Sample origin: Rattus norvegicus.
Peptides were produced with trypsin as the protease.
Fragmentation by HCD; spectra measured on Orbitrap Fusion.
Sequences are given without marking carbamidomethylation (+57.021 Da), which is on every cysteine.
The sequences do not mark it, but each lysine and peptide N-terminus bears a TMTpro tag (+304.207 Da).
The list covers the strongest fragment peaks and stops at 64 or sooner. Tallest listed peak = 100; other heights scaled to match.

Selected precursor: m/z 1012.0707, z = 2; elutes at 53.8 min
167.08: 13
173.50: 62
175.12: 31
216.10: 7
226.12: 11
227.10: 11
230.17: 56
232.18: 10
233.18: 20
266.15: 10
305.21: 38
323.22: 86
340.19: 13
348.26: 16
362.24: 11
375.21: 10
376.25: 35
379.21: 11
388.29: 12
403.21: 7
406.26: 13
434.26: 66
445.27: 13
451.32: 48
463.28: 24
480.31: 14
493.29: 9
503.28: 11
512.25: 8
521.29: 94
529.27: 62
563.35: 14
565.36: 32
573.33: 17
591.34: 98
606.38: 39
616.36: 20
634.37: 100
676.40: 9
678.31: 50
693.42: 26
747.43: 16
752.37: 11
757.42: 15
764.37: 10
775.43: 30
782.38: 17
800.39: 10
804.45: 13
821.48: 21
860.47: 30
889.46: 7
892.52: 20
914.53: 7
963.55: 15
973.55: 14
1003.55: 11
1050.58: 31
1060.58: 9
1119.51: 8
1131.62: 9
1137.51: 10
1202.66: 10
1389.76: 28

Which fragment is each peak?
451.32 -> y1 +K | 565.36 -> y2 +N | 693.42 -> y3 +Q | 821.48 -> y4 +Q | 892.52 -> y5 +A | 963.55 -> y6 +A | 1050.58 -> y7 +S | 1389.76 -> y10 +PEL | 434.26 -> b1 +E | 521.29 -> b2 +S | 634.37 -> b3 +L | 860.47 -> b5 +PE | 973.55 -> b6 +L | 1060.58 -> b7 +S | 1131.62 -> b8 +A | 1202.66 -> b9 +A | 676.40 -> y3-NH3 | 804.45 -> y4-NH3 | 573.33 -> y8-H2O++ | 503.28 -> b2-H2O | 616.36 -> b3-H2O | 406.26 -> a1 | 493.29 -> a2 | 606.38 -> a3 | 1003.55 -> parent-NH3++ | 227.10 -> internal PE | 340.19 -> internal LPE | 305.21 -> tag ion

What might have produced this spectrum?
ESLPELSAAQQNK
Estimated confidence: 0.99

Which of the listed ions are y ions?
y1, y2, y3, y4, y5, y6, y7 and y10.